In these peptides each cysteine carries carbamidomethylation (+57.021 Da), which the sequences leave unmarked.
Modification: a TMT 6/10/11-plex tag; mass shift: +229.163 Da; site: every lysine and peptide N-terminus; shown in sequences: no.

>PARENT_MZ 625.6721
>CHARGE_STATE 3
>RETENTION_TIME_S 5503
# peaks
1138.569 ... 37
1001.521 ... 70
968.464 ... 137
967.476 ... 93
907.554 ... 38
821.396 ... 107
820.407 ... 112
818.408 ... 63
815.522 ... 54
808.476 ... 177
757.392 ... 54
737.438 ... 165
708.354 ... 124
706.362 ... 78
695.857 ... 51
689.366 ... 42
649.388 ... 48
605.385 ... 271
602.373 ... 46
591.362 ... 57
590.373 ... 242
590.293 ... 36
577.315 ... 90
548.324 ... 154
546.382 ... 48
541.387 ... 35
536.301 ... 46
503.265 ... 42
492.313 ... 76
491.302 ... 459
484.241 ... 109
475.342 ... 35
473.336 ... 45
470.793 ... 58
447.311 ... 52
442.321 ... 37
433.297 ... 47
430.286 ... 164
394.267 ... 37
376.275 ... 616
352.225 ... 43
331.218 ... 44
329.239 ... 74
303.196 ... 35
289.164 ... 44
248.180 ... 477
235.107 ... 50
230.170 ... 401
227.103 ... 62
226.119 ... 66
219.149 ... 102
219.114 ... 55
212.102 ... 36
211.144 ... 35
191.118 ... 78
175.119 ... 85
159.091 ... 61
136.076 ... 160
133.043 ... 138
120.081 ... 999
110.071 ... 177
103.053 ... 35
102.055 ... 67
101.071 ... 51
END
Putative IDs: {"TVM(+15.99)EN(+0.98)FVAFVDK": 0.80, "TVM(+15.99)ENFVAFVDK via the M+1 peak": 0.10}
A deamidated peptide is hard to tell from a heavier isotope of the unmodified one.
Annotation (best match): imm(F) = 120.08, y1 = 376.28, y2 = 491.30, whole tag = 230.17, y3 = 590.37, y5 = 808.48, y4 = 737.44, b2 = 430.29, b6 = 968.46, b5 = 821.40, b3 = 577.32, b4 = 706.36, int(AF-CO) = 191.12, imm(E) = 102.06, int(AF) = 219.11, b5-CH4SO = 757.39, b1 = 331.22, y6 = 907.55, b8 = 1138.57

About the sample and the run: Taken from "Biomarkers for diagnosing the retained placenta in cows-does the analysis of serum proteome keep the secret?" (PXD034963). Species sampled: Bos taurus. Sample details: material: serum; time: 12-24 h after calving; mixed groups: retained placenta and physiologic puerperium samples plus pooled internal standard. Cleaved with trypsin. Spectra from Q Exactive.